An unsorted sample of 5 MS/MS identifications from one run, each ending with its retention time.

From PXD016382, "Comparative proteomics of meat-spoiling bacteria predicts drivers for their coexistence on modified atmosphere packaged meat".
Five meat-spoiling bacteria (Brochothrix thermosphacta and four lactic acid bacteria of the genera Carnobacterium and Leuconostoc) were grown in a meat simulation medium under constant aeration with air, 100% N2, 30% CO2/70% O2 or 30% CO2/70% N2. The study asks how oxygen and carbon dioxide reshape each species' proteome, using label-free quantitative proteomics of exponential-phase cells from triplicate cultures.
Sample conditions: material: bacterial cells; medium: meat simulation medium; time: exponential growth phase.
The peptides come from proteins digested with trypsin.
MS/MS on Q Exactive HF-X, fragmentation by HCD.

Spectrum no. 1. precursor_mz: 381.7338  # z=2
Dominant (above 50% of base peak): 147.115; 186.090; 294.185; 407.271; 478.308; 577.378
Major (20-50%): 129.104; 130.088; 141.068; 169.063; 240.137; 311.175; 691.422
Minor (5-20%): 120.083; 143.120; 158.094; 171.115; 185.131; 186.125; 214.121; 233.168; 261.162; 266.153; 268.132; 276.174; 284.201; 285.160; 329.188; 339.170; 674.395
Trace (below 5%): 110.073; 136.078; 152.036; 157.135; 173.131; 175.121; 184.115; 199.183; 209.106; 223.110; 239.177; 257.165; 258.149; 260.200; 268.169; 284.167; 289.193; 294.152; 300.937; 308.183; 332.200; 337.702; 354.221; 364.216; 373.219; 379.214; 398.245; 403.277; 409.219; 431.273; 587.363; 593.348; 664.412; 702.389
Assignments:
b2+ 186.09
y2+ 294.19
y4+ 478.31
y5+ 577.38
y1+ 147.12
y3+ 407.27
b2-NH3+ 169.06
y1-H2O+ 129.10
y1-NH3+ 130.09
y6+ 691.42
imm(F) 120.08
y6-NH3+ 674.40
b3+ 285.16
internal VAL 284.20
b3-NH3+ 268.13
b4-NH3+ 339.17
a2+ 158.09
internal LF-CO 233.17
y2-H2O+ 276.17
internal VA 171.12
internal NV-CO 186.13
internal AL 185.13
internal NV 214.12
internal LF 261.16
internal VA-CO 143.12
internal AL-CO 157.14
internal NVAL 398.25
internal VALF 431.27
a3+ 257.17
internal ALF 332.20
parent-NH3++ 373.22
y5++ 289.19
y6-NH3++ 337.70
Proposed sequence: ANVALFK
Estimated confidence: secure
Close rivals: none found
RT (min): 41.7

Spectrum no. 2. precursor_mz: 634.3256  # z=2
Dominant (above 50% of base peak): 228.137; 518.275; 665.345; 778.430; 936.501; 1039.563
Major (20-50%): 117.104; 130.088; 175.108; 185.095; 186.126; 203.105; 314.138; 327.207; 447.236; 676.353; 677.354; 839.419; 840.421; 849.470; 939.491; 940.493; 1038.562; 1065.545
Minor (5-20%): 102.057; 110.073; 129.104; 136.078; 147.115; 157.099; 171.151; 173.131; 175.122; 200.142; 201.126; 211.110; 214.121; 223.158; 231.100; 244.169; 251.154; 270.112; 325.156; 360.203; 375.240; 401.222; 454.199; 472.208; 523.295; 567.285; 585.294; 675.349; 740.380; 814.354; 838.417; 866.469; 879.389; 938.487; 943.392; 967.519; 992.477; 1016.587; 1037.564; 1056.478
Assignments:
y7+ 665.35
y8+ 778.43
y6+ 518.28
y10+ 936.50
y11+ 1065.55
b2-H2O+ 185.10
b2+ 203.11
y5+ 447.24
y9+ 849.47
a2+ 175.11
b3-H2O+ 314.14
y4+ 360.20
b5-H2O+ 472.21
y1+ 175.12
imm(E) 102.06
b6-H2O+ 585.29
Proposed sequence: TTESALFASGGAR
Estimated confidence: secure
Close rivals: none found
Apparently also in the isolation window: NVLEYDDVM(ox)R [z=2] - b2+ 214.12, b3+ 327.21, y6+ 814.35, y7+ 943.39, y8+ 1056.48
RT (min): 40.2

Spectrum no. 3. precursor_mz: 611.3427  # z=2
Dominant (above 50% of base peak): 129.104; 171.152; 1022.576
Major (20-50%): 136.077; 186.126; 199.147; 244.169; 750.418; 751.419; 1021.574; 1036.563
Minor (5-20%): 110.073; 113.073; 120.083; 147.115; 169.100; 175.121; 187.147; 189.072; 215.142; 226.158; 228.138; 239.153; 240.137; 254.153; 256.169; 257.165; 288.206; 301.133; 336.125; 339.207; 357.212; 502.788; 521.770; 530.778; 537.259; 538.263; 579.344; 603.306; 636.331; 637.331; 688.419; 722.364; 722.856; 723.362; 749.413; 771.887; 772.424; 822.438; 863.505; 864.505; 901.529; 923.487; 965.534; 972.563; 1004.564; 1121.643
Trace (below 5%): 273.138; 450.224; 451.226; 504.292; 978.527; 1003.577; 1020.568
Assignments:
y1-H2O+ 129.10
b2+ 186.13
y2+ 244.17
y10+ 1036.56
imm(Y) 136.08
y9+ 965.53
y10-CH4SO+ 972.56
b3-H2O+ 239.15
b3+ 257.17
parent-CH4SO++ 579.34
y1+ 147.12
y2-H2O+ 226.16
b3-NH3+ 240.14
y9-CH4SO+ 901.53
y6+ 688.42
b2-NH3+ 169.10
y4+ 504.29
b10+ 978.53
Proposed sequence: GKAGGYAIM(ox)LPK
Estimated confidence: secure
Close rivals: none found
RT (min): 40.8

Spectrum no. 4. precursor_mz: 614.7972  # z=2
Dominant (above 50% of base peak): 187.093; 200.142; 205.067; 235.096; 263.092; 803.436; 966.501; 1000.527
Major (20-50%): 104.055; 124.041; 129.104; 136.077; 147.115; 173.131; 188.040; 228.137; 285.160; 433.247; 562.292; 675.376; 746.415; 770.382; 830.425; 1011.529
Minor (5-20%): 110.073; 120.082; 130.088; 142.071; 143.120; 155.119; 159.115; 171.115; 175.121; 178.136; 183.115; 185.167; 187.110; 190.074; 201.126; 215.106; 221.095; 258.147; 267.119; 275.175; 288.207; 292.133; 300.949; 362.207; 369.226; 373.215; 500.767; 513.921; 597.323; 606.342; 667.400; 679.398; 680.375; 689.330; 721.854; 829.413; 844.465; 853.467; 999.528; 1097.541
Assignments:
y10+ 966.50
a2+ 235.10
y9+ 803.44
b2+ 263.09
imm(Y) 136.08
imm(M) 104.06
y6+ 562.29
y1-H2O+ 129.10
y7+ 675.38
y5+ 433.25
y1+ 147.12
y8+ 746.42
y4+ 362.21
y11+ 1097.54
internal YGA 292.13
y1-NH3+ 130.09
Proposed sequence: MMYGAIEAGGTK
Estimated confidence: secure
Close rivals: none found
RT (min): 40.0

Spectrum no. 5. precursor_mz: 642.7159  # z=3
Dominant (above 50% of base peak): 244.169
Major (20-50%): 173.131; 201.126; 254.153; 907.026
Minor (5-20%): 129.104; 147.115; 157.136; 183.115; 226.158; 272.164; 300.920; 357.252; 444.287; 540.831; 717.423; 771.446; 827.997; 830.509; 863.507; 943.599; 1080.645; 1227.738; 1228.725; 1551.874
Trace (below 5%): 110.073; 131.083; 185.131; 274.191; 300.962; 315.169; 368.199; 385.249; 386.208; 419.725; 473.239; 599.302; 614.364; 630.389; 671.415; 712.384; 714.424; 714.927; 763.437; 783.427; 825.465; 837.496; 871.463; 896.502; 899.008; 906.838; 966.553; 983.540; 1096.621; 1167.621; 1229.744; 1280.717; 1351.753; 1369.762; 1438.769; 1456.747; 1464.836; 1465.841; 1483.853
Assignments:
y2+ 244.17
y17++ 907.03
a2+ 173.13
b2+ 201.13
b3-H2O+ 254.15
y16++ 863.51
b2-H2O+ 183.12
y14++ 771.45
y2-H2O+ 226.16
y8+ 830.51
b3+ 272.16
internal AI-CO 157.14
y10+ 1080.65
y15++ 828.00
y3+ 357.25
y7+ 717.42
y1-H2O+ 129.10
y9+ 943.60
y11+ 1227.74
y1+ 147.12
y4+ 444.29
b15-H2O+ 1551.87
y10++ 540.83
b9+ 983.54
y13++ isotope 714.93
b14-H2O+ isotope 1465.84
imm(H) 110.07
b10+ 1096.62
internal SAIN 386.21
y13++ 714.42
b14-H2O+ 1464.84
internal INS 315.17
internal AI 185.13
b4+ 385.25
y11++ 614.36
y6+ 630.39
Proposed sequence: ISAINSLFHILSSVSIPK
Estimated confidence: secure
Close rivals: none found
RT (min): 69.2